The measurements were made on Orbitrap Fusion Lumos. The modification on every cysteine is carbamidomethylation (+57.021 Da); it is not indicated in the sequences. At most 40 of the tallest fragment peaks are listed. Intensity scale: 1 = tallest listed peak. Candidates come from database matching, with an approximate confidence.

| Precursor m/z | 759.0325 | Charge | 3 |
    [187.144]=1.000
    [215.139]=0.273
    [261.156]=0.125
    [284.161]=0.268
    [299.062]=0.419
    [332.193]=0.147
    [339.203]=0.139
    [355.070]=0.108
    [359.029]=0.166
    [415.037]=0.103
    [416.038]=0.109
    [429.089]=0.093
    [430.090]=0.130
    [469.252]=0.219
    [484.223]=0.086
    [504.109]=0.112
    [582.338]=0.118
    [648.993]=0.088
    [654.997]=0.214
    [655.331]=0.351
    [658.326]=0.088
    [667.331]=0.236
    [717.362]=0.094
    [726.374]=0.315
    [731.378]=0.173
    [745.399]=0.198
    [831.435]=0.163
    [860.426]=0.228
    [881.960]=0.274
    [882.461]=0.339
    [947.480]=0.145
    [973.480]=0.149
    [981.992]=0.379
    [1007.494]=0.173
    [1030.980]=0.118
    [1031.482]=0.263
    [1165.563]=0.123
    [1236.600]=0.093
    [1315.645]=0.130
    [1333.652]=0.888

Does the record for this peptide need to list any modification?
Yes. On the peptide: phosphorylation on S3.

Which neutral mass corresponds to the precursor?
By the relation M = (m/z − 1.00728) × 3, M is 2274.076 Da.

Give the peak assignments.
261.156: y2 +NK
332.193: y3 +A
469.252: y4 +H
582.338: y5 +L
745.399: y6 +Y
860.426: y7 +D
1007.494: y8 +F
1165.563: y10 +GT
1236.600: y11 +A
1333.652: y12 +P
667.331: y12²⁺
731.378: y13²⁺ +K
831.435: y15²⁺ +SL
881.960: y16²⁺ +T
947.480: y17²⁺ +M
1030.980: y18²⁺ +S[Phospho]
215.139: b2 +TL
1315.645: y12-H2O
658.326: y12-H2O²⁺
981.992: y18-H3PO4²⁺
284.161: b3-H3PO4
187.144: a2
726.374: prec-H3PO4³⁺
882.461: y16²⁺ iso1
1031.482: y18²⁺ iso1

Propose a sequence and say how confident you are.
TLS[Phospho]MTSLKPAGTFDYLHANK - very high, 98%